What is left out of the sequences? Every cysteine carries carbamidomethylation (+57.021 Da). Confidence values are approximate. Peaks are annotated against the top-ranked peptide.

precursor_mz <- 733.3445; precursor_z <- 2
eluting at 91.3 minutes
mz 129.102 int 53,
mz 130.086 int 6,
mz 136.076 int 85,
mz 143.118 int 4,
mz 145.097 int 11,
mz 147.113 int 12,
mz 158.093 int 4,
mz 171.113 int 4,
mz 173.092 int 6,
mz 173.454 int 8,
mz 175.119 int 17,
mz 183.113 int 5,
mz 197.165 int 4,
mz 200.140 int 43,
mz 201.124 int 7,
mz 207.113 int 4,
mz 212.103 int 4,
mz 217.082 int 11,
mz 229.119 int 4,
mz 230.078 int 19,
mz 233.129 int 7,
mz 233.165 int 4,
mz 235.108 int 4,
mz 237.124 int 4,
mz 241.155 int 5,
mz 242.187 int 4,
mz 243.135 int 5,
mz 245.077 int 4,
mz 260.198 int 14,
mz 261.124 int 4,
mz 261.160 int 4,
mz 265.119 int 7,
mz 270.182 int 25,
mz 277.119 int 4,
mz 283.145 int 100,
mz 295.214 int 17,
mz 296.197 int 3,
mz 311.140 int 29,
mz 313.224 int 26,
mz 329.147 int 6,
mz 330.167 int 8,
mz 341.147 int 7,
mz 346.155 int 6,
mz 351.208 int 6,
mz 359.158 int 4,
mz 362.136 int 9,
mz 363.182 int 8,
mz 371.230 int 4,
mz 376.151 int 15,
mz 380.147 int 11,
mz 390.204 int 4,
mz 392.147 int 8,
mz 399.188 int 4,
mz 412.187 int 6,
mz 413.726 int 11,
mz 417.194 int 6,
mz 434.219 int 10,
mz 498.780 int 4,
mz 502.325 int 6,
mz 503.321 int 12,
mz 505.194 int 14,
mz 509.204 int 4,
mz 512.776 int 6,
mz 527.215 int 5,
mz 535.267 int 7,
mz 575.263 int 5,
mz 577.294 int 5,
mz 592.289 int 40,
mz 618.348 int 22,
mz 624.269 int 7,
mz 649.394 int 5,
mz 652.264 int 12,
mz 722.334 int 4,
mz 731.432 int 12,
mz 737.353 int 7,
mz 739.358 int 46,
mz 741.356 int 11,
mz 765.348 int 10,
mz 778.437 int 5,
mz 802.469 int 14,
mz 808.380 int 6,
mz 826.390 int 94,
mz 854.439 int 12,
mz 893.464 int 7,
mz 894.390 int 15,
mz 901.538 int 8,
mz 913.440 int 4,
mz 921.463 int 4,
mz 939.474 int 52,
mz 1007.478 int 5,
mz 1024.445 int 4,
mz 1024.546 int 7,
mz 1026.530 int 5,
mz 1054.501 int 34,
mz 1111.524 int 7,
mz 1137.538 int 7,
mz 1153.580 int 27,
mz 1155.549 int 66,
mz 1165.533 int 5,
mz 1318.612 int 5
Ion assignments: 175.119 [y1 +R] | 363.182 [y3 +GM] | 434.219 [y4 +A] | 535.267 [y5 +T] | 592.289 [y6 +G] | 739.358 [y7 +F] | 826.390 [y8 +S] | 939.474 [y9 +L] | 1054.501 [y10 +D] | 1155.549 [y11 +T] | 1318.612 [y12 +Y] | 311.140 [b2 +FY] | 412.187 [b3 +T] | 527.215 [b4 +D] | 158.093 [y1-NH3] | 346.155 [y3-NH3] | 417.194 [y4-NH3] | 575.263 [y6-NH3] | 722.334 [y7-NH3] | 808.380 [y8-H2O] | 921.463 [y9-H2O] | 1137.538 [y11-H2O] | 509.204 [b4-H2O] | 283.145 [a2] | 145.097 [internal TA-CO] | 173.092 [internal TA] | 183.113 [internal LS-H2O] | 201.124 [internal LS] | 207.113 [internal SF-CO] | 217.082 [internal TD] | 229.119 [internal DL] | 235.108 [internal SF] | 237.124 [internal YT-CO] | 265.119 [internal YT] | 330.167 [internal TDL] | 362.136 [internal YTD-H2O] | 380.147 [internal YTD] | 136.076 [immonium Y]
Best match: FYTDLSFGTAGMR
Conf.: near certain
Modifications: none; Calculated mass: 1464.6708 Da; Mass error: +2.5 ppm; From protein: Phosphoglucomutase/phosphomannomutase, alpha/beta/alpha domain II (pgm, D5RAG9); Position in protein: 55-67; Precursor neutral mass: 1464.674 Da; Residues whose order the peaks leave open: G11-M12
Likely also present: AKIPYDEFLEIK (2+), giving 147.113 [y1] | 200.140 [b2] | 260.198 [y2] | 313.224 [b3] | 502.325 [y4] | 649.394 [y5] | 778.437 [y6] | 893.464 [y7] | 1153.580 [y9]

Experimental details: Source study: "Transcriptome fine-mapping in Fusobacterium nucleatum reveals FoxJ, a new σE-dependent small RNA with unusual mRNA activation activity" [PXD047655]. Sampled organism(s): Fusobacterium nucleatum subsp. nucleatum ATCC 23726. Sample details: strain: ATCC 23726; material: cells; genome: NZ_CP028109.1. Proteins were subjected to digestion with trypsin. Instrument: Orbitrap Fusion; fragmentation: HCD.